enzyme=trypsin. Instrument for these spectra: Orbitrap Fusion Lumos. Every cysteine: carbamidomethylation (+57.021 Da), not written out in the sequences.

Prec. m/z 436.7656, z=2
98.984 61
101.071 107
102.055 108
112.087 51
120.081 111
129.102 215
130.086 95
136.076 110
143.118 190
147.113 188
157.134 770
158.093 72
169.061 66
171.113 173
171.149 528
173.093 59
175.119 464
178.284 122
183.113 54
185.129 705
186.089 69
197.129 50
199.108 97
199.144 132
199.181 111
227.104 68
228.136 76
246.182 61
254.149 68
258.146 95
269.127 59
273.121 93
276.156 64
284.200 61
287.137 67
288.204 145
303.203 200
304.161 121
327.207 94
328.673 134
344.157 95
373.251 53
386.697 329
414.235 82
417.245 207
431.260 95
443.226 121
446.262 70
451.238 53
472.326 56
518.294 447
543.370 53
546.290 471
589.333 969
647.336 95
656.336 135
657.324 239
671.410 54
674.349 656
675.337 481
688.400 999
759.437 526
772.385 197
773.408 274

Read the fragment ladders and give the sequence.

The precursor at m/z 436.7656, charge 2+, has a neutral mass of 871.517 Da.

y ladder, read from the C-terminal end, beginning with water plus a proton (19.018):
y1 147.113: +128.095 = K
y2 246.182: +99.069 = V
y3 303.203: +57.021 = G
y4 431.260: +128.057 = Q
y5 518.294: +87.034 = S
y6 589.333: +71.039 = A
y7 688.400: +99.067 = V
y8 759.437: +71.037 = A
What remains between the final y ion and the whole peptide (MH+)? 113.09 = L/I

b series, read from the N-terminus, beginning at a proton (1.007):
b2 185.129: +184.122 = a gap, perhaps A + L/I
b3 284.200: +99.071 = V

Spectrum assigned to LAVASQGVK (calc. 871.513 Da). The steps do not tell L from I, so the letters chosen there are not shown by the ladders.

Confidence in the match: 0.99
Assignments: 147.113 [y_1] | 246.182 [y_2] | 303.203 [y_3] | 431.260 [y_4] | 518.294 [y_5] | 589.333 [y_6] | 688.400 [y_7] | 759.437 [y_8] | 185.129 [b_2] | 284.200 [b_3] | 129.102 [y_1-H2O] | 130.086 [y_1-NH3] | 414.235 [y_4-NH3] | 157.134 [a_2] | 143.118 [AV-CO internal] | 158.093 [QG-CO internal] | 171.113 [AV internal] | 186.089 [QG internal] | 258.146 [VAS internal] | 269.127 [ASQ-H2O internal] | 273.121 [SQG internal] | 287.137 [ASQ internal] | 344.157 [ASQG internal] | 101.071 [imm. Q]